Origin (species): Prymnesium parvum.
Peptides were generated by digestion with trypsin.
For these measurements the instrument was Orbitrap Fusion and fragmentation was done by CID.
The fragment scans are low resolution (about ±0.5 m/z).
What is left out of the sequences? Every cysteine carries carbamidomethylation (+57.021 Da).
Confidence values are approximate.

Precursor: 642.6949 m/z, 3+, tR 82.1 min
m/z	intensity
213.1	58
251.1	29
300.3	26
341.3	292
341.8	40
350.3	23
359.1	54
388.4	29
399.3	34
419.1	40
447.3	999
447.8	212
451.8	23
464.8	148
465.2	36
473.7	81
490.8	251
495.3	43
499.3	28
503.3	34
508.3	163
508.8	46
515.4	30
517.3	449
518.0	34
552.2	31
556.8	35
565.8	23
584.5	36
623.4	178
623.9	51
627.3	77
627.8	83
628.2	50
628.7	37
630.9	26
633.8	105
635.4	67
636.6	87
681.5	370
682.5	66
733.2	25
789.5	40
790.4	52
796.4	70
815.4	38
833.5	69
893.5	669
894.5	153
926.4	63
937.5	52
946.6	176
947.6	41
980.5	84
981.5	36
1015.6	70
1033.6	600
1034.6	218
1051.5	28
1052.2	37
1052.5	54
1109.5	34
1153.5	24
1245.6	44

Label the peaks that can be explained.
251.1	b(2)+
341.3	y(6)++
350.3	b(3)+
388.4	y(3)+
447.3	y(8)++
464.8	b(9)-H2O++
473.7	b(9)++
490.8	y(9)++
508.3	b(10)-H2O++
517.3	b(10)++
565.8	b(11)++
584.5	y(5)+
623.4	b(12)++
635.4	b(6)+
636.6	parent-H2O+++
681.5	y(6)+
682.5	y(6)+ 13C
796.4	y(7)+
833.5	b(8)+
893.5	y(8)+
894.5	y(8)+ 13C
946.6	b(9)+
947.6	b(9)+ 13C
980.5	y(9)+
981.5	y(9)+ 13C
1015.6	b(10)-H2O+
1033.6	b(10)+
1034.6	b(10)+ 13C
1245.6	b(12)+

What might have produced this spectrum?
LHVLTAPTLSPDPPVNVR (99%)

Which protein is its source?
Fibronectin type-III domain-containing protein (AB1Y20_005162, A0AB34J5E3), residues 602 to 619.